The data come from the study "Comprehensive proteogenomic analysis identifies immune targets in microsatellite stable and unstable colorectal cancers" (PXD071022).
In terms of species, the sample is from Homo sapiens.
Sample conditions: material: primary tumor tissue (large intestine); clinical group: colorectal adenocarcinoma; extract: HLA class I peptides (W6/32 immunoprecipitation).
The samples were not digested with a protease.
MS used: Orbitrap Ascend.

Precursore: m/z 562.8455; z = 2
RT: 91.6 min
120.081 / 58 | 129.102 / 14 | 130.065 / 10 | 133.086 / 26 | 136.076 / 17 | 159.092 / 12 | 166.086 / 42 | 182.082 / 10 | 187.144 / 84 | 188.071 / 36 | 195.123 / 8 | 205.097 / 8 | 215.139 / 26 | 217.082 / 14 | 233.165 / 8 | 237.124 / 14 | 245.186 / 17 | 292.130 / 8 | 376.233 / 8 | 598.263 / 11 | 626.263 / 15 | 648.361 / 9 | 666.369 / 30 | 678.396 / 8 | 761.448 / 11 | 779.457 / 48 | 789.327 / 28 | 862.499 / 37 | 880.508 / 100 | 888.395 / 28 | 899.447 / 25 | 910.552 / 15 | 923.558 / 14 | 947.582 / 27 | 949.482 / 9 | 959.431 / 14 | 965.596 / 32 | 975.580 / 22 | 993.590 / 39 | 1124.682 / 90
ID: TIKHWITII - 99%
PTMs: none; Theoretical neutral mass: 1123.6754 Da; Precursor error: +1.0 ppm; Matched intensity: 56%; Backbone bonds with an ion: 5 of 8; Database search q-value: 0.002; Neutral mass: 1123.676 Da; Residues whose order the peaks leave open: T1-I2, K3-W5
Peak identities: 159.092 (immonium W) | 187.144 (a2) | 215.139 (b2) | 245.186 (y2) | 648.361 (b5-H2O) | 666.369 (b5) | 761.448 (b6-H2O) | 779.457 (b6) | 862.499 (b7-H2O) | 880.508 (b7) | 910.552 (y7) | 965.596 (a8) | 975.580 (b8-H2O) | 993.590 (b8) | 1124.682 (precursor)